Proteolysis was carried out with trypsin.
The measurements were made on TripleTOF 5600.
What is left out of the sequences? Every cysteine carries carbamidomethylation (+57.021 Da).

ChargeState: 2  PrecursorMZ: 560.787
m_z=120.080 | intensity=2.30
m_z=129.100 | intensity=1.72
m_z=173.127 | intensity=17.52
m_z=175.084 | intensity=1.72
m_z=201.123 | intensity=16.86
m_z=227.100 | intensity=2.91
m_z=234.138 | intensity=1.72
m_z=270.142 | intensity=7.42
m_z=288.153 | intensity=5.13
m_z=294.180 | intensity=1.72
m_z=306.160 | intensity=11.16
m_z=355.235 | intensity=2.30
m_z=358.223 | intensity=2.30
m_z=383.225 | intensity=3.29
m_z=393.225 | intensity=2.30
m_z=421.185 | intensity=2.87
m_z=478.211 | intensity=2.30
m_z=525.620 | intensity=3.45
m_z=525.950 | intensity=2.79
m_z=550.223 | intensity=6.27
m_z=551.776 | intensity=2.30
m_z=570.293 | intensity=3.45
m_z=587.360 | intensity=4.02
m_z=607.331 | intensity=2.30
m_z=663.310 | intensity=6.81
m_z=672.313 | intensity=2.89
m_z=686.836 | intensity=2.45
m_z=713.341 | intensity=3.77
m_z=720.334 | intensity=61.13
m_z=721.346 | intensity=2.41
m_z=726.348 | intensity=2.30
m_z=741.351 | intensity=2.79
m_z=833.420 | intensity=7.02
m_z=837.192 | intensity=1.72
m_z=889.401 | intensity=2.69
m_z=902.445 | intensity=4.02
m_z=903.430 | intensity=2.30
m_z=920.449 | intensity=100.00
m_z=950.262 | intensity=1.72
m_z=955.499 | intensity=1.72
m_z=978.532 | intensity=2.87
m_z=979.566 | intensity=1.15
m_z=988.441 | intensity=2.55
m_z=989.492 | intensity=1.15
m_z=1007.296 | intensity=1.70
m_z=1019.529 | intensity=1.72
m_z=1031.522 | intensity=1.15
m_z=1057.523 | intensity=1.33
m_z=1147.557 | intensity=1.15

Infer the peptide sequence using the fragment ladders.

Precursor at m/z 560.787 and 2+, hence neutral mass 1119.559 Da.

y ions in order from the C-terminus, measured from water plus a proton (19.018):
y2 306.160: +287.142 = a gap consistent with M + R, or T + W
y3 421.185: +115.025 = D
y4 550.223: +129.038 = E
y5 663.310: +113.087 = L/I
y6 720.334: +57.024 = G
y7 833.420: +113.086 = L/I
y8 920.449: +87.029 = S
y9 1019.529: +99.080 = V
How far from the last y ion to MH+? 101.04 = T

The b ions, taken from the N-terminus, build up from a proton (1.007):
b2 201.123: +200.116 = a gap consistent with L/I + S, or T + V
b3 288.153: +87.030 = S

The steps fix TVSLGLED<gap 287.142>, where a mass stands for residues that they leave open. Mass does not tell L from I, so L stands for either.

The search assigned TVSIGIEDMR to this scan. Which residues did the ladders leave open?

287.142: MR, 287.142 by calculation
The peptide's calculated mass is 1119.559 Da.

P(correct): 99%
Peaks accounted for: 306.160 = y(2); 421.185 = y(3); 550.223 = y(4); 663.310 = y(5); 720.334 = y(6); 833.420 = y(7); 920.449 = y(8); 1019.529 = y(9); 201.123 = b(2); 288.153 = b(3); 902.445 = y(8)-18; 903.430 = y(8)-17; 270.142 = b(3)-18; 383.225 = b(4)-18; 173.127 = a(2); 551.776 = parent-18^2